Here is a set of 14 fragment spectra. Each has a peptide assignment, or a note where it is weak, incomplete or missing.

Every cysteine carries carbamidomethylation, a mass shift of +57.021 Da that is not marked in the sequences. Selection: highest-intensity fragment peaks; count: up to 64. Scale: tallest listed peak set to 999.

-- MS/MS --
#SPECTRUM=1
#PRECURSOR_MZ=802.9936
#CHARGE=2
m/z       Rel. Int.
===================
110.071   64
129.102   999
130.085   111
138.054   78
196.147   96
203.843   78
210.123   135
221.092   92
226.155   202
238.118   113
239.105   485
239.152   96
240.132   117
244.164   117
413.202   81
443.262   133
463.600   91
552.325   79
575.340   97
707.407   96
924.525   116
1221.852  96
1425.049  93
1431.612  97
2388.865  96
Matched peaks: none
Putative peptide: no reliable match

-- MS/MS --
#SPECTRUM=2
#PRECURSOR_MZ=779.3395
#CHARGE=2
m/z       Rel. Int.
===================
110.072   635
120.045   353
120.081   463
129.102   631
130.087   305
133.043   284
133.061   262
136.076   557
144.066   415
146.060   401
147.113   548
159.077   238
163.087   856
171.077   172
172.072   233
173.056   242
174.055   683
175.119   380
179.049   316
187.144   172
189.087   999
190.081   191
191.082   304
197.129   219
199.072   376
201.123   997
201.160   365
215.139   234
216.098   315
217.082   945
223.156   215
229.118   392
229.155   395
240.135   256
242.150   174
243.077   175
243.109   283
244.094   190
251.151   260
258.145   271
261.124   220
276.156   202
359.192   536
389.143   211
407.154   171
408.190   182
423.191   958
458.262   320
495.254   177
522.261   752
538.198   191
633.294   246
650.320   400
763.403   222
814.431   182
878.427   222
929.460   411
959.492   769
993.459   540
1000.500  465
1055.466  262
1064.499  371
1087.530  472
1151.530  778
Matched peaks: none
Putative peptide: none found

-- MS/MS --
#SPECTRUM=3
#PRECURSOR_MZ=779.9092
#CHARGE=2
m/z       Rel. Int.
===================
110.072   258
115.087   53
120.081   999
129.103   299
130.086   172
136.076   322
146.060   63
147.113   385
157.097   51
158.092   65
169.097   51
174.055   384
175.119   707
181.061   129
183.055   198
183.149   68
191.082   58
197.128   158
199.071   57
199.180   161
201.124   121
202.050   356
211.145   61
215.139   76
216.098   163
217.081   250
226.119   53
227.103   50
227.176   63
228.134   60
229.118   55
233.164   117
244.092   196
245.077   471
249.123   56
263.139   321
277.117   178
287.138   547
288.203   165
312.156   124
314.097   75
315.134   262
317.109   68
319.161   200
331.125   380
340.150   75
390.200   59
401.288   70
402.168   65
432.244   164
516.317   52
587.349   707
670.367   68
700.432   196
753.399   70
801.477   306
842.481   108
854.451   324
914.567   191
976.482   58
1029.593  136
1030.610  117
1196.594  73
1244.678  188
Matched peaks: y(1) = 175.119, y(2) = 288.203, y(5) = 587.349, y(7) = 801.477, y(9) = 1029.593, b(1) = 174.055, b(2) = 287.138, y(1)-NH3 = 158.092, int. GEG = 244.092
Putative peptide: (ac)-MLGEGVELTLGELR
Match probability: 0.55
Next best: n/a

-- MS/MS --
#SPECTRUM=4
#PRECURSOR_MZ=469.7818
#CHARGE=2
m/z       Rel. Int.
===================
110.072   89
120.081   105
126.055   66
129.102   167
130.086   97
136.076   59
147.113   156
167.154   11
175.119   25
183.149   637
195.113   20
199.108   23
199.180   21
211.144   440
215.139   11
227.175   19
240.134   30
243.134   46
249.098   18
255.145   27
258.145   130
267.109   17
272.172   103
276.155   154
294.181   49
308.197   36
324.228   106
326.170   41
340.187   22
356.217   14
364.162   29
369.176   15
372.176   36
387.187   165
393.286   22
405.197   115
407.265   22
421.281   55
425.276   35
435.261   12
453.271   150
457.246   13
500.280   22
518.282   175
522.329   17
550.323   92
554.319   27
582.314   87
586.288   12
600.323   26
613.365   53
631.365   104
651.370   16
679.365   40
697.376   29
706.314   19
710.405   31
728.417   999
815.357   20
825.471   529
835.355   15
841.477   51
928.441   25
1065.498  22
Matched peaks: y(1) = 147.113, y(2) = 276.155, y(3) = 405.197, y(4) = 518.282, y(5) = 631.365, y(6) = 728.417, y(7) = 825.471, b(2) = 211.144, b(3) = 308.197, b(4) = 421.281, y(1)-H2O = 129.102, y(1)-NH3 = 130.086, y(2)-H2O = 258.145, y(3)-H2O = 387.187, y(6)-H2O = 710.405, a(2) = 183.149, a(4) = 393.286, int. PP = 195.113, int. LI-CO = 199.180, int. IE-CO = 215.139, int. LI = 227.175, int. IE = 243.134, int. PLI = 324.228, int. LIE = 356.217, int. IEE = 372.176, int. PLIE = 453.271, int. PPLIE = 550.323, int. PLIEE = 582.314, int. PPLIEE = 679.365
Putative peptide: LPPLIEEK
Match probability: 0.98
Next best: n/a
Molecular formula: C44H75N9O13

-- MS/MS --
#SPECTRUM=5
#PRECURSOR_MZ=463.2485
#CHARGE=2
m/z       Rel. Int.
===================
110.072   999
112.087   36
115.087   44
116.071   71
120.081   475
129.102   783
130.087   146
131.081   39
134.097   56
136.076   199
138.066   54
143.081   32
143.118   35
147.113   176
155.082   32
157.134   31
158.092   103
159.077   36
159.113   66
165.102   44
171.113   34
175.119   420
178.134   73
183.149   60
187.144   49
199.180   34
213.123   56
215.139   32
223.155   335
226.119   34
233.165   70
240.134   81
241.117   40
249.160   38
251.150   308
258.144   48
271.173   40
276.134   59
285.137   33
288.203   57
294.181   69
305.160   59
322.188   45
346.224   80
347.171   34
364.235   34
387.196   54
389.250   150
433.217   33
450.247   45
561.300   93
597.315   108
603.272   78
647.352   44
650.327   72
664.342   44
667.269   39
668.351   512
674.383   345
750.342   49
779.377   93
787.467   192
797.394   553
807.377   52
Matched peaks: y(1) = 175.119, y(2) = 322.188, y(3) = 450.247, y(4) = 597.315, y(5) = 668.351, y(6) = 797.394, b(2) = 258.144, y(1)-NH3 = 158.092, y(2)-NH3 = 305.160, y(3)-NH3 = 433.217, y(6)-H2O = 779.377, b(2)-H2O = 240.134, b(2)-NH3 = 241.117, int. AFQ = 347.171, imm(R-NH3) = 112.087, imm(F) = 120.081
Putative peptide: KEAFQFR
Match probability: 0.98
Next best: n/a
Molecular formula: C43H64N12O11

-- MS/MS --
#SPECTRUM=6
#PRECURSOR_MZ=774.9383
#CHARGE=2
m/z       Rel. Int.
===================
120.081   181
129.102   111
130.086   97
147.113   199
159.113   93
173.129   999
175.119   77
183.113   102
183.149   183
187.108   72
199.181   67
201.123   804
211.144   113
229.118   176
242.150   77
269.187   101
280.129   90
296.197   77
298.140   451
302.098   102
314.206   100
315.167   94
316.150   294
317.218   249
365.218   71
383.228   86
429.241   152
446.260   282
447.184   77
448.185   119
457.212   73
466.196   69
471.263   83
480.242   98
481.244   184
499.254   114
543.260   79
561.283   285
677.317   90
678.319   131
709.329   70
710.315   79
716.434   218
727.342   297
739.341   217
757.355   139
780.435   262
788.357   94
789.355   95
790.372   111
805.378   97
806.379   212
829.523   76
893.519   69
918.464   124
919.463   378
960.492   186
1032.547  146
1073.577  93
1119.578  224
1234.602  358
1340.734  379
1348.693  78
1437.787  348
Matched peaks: y(1) = 147.113, y(3) = 457.212, y(6) = 780.435, y(7) = 893.519, b(2) = 229.118, b(3) = 316.150, y(1)-H2O = 129.102, y(1)-NH3 = 130.086, y(6)-CH4SO = 716.434, y(7)-CH4SO = 829.523, b(3)-H2O = 298.140, a(2) = 201.123, int. SVQ = 315.167, int. PLLM(ox) = 471.263
Putative peptide: EVSVQLLPLLM(ox)YK
Match probability: 0.75
Next best: n/a

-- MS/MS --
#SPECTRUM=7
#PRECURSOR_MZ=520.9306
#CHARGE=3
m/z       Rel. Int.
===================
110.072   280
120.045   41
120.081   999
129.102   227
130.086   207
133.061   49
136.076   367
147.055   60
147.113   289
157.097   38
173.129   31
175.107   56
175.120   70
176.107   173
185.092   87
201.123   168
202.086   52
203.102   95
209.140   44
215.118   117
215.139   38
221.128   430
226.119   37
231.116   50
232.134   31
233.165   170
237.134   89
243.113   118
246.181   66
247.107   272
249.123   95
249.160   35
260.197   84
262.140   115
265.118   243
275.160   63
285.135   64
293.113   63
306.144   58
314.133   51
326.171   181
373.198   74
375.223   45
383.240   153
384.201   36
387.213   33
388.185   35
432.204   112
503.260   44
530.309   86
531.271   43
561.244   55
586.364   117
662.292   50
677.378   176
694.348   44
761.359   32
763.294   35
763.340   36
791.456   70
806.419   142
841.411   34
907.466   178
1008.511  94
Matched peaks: y(1) = 147.113, y(2) = 246.181, y(3) = 383.240, y(4) = 530.309, y(5) = 677.378, y(6) = 806.419, y(7) = 907.466, y(8) = 1008.511, b(2) = 293.113, y(1)-H2O = 129.102, y(1)-NH3 = 130.086, b(3)-H2O = 388.185, a(2) = 265.118, int. TT-CO = 175.107, int. TT-H2O = 185.092, int. TT = 203.102, int. HV-CO = 209.140, int. FT-CO = 221.128, int. HV = 237.134, int. FT = 249.123, int. FH = 285.135, int. FHV = 384.201, int. FFH = 432.204, int. FFHV = 531.271, int. EFFH = 561.244, imm(H) = 110.072, imm(F) = 120.081, imm(Y) = 136.076
Putative peptide: EYLFTTEFFHVK
Match probability: 0.99
Next best: n/a
Molecular formula: C77H105N15O20

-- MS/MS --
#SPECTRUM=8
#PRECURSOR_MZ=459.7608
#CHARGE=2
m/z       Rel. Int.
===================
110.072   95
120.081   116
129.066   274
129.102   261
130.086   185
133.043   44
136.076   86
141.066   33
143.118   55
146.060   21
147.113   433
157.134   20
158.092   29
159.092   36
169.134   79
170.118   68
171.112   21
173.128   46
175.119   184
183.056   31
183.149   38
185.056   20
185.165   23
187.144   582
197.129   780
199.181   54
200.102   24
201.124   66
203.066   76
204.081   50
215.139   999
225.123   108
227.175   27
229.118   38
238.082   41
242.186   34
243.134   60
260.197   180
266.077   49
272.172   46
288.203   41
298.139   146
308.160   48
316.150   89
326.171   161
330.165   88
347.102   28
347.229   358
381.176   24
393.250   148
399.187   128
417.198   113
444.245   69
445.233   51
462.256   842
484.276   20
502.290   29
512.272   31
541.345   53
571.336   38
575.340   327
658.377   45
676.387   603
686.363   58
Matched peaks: y(1) = 147.113, y(2) = 260.197, y(3) = 347.229, y(4) = 462.256, y(5) = 575.340, y(6) = 676.387, b(2) = 243.134, y(1)-H2O = 129.102, y(1)-NH3 = 130.086, y(2)-H2O = 242.186, y(4)-H2O = 444.245, y(4)-NH3 = 445.233, y(6)-H2O = 658.377, b(2)-H2O = 225.123, b(3)-H2O = 326.171, a(2) = 215.139, int. SL-CO = 173.128, int. DS-H2O = 185.056, int. SL = 201.124, int. DS = 203.066, int. ID = 229.118, int. IDS-H2O = 298.139, int. IDS = 316.150, int. TID = 330.165, int. TIDS = 417.198
Putative peptide: EITIDSLK
Match probability: 0.95
Next best: n/a
Molecular formula: C40H71N9O15

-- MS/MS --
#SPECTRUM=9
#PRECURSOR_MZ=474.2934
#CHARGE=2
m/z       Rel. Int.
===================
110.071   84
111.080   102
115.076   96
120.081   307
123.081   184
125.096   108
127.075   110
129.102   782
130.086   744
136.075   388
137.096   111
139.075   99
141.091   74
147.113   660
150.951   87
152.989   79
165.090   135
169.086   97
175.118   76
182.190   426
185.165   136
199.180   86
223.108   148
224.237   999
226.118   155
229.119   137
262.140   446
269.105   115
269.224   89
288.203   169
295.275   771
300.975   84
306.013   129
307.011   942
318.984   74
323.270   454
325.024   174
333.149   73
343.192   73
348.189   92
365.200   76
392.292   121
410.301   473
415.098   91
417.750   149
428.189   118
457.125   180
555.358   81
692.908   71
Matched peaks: none
Putative peptide: no peptide assigned

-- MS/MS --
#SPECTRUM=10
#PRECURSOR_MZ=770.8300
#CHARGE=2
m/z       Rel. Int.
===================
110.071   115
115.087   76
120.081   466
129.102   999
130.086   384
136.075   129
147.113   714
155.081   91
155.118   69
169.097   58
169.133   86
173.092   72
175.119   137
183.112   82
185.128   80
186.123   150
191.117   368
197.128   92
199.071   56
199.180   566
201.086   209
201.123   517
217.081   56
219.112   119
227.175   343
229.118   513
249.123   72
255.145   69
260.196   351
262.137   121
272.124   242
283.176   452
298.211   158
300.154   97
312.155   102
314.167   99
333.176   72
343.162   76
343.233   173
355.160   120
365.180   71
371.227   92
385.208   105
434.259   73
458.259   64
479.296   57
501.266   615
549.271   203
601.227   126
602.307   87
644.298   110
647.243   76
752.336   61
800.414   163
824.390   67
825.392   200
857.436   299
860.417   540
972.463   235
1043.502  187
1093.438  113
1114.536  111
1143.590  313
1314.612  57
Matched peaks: none
Putative peptide: unassigned

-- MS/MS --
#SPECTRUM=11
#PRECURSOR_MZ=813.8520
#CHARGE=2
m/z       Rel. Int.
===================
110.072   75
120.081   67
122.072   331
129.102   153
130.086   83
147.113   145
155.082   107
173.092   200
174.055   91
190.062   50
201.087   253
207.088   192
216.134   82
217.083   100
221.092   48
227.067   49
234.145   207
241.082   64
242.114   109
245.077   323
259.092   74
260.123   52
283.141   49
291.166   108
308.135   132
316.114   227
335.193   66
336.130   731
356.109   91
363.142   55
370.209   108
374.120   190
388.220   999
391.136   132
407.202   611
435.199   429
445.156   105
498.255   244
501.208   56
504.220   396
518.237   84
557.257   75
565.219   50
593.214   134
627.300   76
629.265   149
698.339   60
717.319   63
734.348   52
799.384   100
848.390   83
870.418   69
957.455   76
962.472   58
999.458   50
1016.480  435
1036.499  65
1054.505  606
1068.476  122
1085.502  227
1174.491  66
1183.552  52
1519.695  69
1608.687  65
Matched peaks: y(1) = 147.113, y(8) = 1054.505, y(9) = 1183.552, b(3) = 316.114, b(7) = 848.390, y(1)-H2O = 129.102, y(1)-NH3 = 130.086, y(8)-H2O = 1036.499, imm(F) = 120.081
Putative peptide: EGEQEFKDCELDK
Match probability: 0.65
Next best: n/a

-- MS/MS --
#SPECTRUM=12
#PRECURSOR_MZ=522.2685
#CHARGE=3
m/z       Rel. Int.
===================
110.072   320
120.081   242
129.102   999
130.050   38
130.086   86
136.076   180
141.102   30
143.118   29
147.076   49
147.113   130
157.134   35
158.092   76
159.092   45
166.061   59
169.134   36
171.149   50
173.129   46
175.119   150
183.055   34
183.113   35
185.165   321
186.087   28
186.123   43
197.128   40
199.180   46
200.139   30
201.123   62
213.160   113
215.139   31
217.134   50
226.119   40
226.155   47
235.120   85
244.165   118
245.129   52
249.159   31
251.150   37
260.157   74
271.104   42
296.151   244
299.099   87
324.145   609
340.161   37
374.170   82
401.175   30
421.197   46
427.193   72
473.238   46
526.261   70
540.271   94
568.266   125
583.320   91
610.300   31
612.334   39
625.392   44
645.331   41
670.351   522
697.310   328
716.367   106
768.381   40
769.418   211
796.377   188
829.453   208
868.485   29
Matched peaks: none
Putative peptide: unassigned

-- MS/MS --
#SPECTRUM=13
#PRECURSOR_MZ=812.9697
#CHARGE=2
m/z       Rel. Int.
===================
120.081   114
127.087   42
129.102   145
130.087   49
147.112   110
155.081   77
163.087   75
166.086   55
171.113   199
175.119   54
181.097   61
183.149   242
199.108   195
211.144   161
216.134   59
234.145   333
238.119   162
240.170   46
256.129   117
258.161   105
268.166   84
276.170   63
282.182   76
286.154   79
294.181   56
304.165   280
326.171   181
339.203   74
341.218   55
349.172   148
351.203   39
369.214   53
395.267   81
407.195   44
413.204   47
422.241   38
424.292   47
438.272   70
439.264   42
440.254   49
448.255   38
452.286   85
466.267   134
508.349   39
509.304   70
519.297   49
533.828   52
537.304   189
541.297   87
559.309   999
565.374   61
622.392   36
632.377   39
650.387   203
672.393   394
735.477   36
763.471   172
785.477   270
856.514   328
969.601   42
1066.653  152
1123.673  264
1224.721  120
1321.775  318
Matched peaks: none
Putative peptide: no confident match

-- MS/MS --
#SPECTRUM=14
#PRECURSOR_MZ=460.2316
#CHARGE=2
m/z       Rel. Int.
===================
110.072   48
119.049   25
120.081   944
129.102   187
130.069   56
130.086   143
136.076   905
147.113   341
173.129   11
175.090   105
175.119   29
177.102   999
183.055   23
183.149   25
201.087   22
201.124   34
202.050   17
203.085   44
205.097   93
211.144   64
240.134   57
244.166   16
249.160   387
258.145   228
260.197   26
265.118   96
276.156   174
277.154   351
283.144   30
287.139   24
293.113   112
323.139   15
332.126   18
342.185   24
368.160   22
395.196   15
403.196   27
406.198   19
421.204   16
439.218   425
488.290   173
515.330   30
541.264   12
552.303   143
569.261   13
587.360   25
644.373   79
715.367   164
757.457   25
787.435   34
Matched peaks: y(1) = 147.113, y(2) = 276.156, y(3) = 439.218, y(4) = 552.303, y(5) = 715.367, b(2) = 205.097, b(3) = 368.160, y(1)-H2O = 129.102, y(1)-NH3 = 130.086, y(2)-H2O = 258.145, a(2) = 177.102, int. YI-CO = 249.160, int. YE-CO = 265.118, int. YI = 277.154, int. YE = 293.113, int. IYE = 406.198, int. YIYE = 569.261, imm(F) = 120.081, imm(Y) = 136.076
Putative peptide: GFYIYEK
Match probability: 0.80
Next best: n/a

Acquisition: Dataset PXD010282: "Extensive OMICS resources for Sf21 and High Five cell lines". Species in the dataset: Spodoptera frugiperda and Trichoplusia ni. Proteins were digested with trypsin. Where isotope peaks gave a fragment's charge, it was converted to its singly charged m/z.